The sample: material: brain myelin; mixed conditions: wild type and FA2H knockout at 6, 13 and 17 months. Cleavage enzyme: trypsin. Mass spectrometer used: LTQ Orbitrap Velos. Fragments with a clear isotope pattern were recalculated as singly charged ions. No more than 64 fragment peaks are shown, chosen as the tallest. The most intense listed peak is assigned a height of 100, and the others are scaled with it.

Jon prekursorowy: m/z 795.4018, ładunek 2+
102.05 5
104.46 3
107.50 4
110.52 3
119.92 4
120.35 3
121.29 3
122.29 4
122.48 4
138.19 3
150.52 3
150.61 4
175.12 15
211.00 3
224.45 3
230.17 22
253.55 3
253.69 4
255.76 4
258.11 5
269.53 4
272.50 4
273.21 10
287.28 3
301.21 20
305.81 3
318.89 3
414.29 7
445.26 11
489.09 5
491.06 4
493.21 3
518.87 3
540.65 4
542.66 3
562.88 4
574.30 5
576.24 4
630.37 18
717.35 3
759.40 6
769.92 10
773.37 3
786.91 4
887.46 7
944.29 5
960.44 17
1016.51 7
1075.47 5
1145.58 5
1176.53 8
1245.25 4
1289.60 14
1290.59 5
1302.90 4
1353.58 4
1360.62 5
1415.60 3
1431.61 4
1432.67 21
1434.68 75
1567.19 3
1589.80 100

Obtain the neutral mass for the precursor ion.
1588.789 Da, which is the difference m/z − 1.00728 multiplied by 2.

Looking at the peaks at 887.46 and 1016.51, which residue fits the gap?
Subtraction gives 129.05, which matches the residue mass of glutamate (E) (129.04).

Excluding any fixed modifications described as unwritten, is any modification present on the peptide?
Yes. On the peptide: a TMT 6/10/11-plex tag on the N-terminus.

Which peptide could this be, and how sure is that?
{"(tmt)-ALTDEQEEQAAR": "almost certain"}

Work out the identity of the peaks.
1589.80 [precursor], 230.17 [tag ion], 301.21 [b1], 630.37 [b4], 960.44 [y8], 175.12 [y1], 1289.60 [y11], 445.26 [y4], 273.21 [a1], 1176.53 [y10], 414.29 [b2], 1016.51 [b7], 887.46 [b6], 759.40 [b5], 1075.47 [y9], 574.30 [y5], 102.05 [imm(E)]